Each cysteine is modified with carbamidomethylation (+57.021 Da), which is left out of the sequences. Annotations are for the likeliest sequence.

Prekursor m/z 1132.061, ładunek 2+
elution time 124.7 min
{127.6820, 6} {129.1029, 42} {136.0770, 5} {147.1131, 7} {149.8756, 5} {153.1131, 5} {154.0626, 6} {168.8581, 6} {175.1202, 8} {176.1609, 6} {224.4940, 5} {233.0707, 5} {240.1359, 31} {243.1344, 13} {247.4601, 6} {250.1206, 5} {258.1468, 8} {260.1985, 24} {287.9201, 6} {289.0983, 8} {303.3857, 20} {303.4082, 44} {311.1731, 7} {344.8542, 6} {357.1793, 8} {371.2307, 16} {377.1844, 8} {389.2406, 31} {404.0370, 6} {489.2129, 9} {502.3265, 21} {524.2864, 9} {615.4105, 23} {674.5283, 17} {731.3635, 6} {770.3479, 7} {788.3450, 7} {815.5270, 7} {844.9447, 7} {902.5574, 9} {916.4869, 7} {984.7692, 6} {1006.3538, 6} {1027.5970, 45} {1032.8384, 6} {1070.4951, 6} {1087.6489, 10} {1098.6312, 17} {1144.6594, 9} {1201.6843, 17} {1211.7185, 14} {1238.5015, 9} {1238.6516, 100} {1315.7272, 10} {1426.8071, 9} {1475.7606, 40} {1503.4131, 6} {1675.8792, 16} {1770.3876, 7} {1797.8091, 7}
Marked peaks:
260.1985	y2
389.2406	y3
502.3265	y4
615.4105	y5
815.5270	y7
902.5574	y8
1087.6489	y11
1144.6594	y12
1201.6843	y13
1315.7272	y14
1475.7606	y15
1675.8792	y17
357.1793	b4
371.2307	y3-H2O
770.3479	b8-H2O
289.0983	internal GCA
Rank 1: GELGCASICNGGGGASSILIEKL
Estimated probability: 0.99
PTMs: only the fixed ones; Formula: C93H159N27O34S2; Calculated mass: 2262.0984 Da; Residues whose order the peaks leave open: G1-G4, C5-A6, S7-I8, G13-A15, S17-I18, K22-L23

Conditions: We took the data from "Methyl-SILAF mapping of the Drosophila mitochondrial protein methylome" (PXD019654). organism=Drosophila melanogaster. The proteins had been digested by trypsin. The experiment used HCD for fragmentation.